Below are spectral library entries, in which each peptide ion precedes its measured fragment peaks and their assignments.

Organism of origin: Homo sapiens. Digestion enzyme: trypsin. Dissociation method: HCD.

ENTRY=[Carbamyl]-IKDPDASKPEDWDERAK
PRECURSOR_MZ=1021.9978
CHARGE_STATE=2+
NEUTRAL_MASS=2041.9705
mass/charge	RA	Annotation
110.072	0.03
129.102	0.26	a1
175.119	0.03
212.104	0.03
226.119	0.06
242.187	0.03
272.124	0.05
284.124	0.03	int(PDA)
357.214	0.10
374.253	0.05	y3
383.193	0.03	b3-NH3
400.220	0.27	b3
489.212	0.03
499.254	0.09	int(PDASK)
503.294	0.37	y4
612.299	0.06	b5
614.279	0.03
652.806	0.08
716.348	0.08	y12++
723.276	0.03
735.330	0.06
740.300	0.13
758.334	0.03
791.368	0.06
795.419	0.17
804.401	0.26	y6
813.386	0.05	y14-H2O++
813.881	0.07	y14-NH3++
822.386	1.00	y14++
855.461	0.06
865.420	0.05
879.898	0.12	y15++
881.431	0.08	b8-NH3
898.462	0.07	b8
919.428	0.05	y7
932.436	0.03
936.446	0.06
943.952	0.16	y16++
949.933	0.06
957.954	0.03
958.441	0.09
978.457	0.10
991.468	0.14
991.983	0.12
1000.491	0.79
1004.450	0.19
1004.974	0.07
1007.504	0.09
1008.502	0.14
1012.995	0.12	p-H2O++
1013.481	0.69	p-NH3++
1016.494	0.05
1032.509	0.05
1033.518	0.14
1034.506	0.11
1145.522	0.44	y9
1251.557	0.06
1273.608	0.06	y10
1304.605	0.20
1360.647	0.08	y11
1376.616	0.03
1431.684	0.12	y12
1541.710	0.05
1643.771	0.22	y14
//
Probability: 99%

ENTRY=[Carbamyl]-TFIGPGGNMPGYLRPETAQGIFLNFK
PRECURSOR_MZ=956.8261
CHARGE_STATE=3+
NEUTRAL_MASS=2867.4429
mass/charge	RA	Annotation
120.081	0.88	Imm-F
127.087	0.06	int(GP-CO)
129.102	0.08	y1-H2O
147.113	0.11	y1
155.082	0.06	int(GP)
212.103	0.05	int(GPG)
221.129	0.07
228.134	0.06	int(LN)
233.165	0.11
242.150	0.05
249.123	0.06
261.159	0.06	y4++
274.118	1.00	b2-H2O
292.129	0.37	b2
294.181	0.11	y2
318.181	0.07	int(FIG)
326.146	0.09	int(PGGN)
343.234	0.11
366.141	0.08
377.219	0.13	a3
381.187	0.06
383.165	0.05
398.241	0.09
405.213	0.25	b3
408.224	0.15	y3
440.159	0.06
457.185	0.08	int(PGGNM)
462.234	0.13	b4
497.182	0.14
511.324	0.16
514.208	0.09
521.308	0.08	y4
624.408	0.06
652.444	0.05
653.440	0.05
668.378	0.13	y5
760.918	0.05	y13++
800.492	0.04
803.081	0.19
817.954	0.06
822.088	0.12	y23+++
822.421	0.21	y23+++ isotope
838.479	0.05	y7
860.434	0.04
913.572	0.07
928.003	0.05
939.557	0.05
967.521	0.05	y17-NH3++
976.025	0.60	y17++
977.513	0.13
1033.689	0.08
1034.689	0.08
1041.546	0.11	y18++
1042.048	0.18	y18++ isotope
1098.571	0.06	y19++
1100.537	0.04
1127.081	0.09	y20++
1155.588	0.11	y21++
1180.759	0.08
1195.605	0.06	y22-NH3++
1204.119	0.39	y22++
1224.127	0.06
1232.634	0.42	y23++
1364.717	0.05	y12
//
Probability: 99%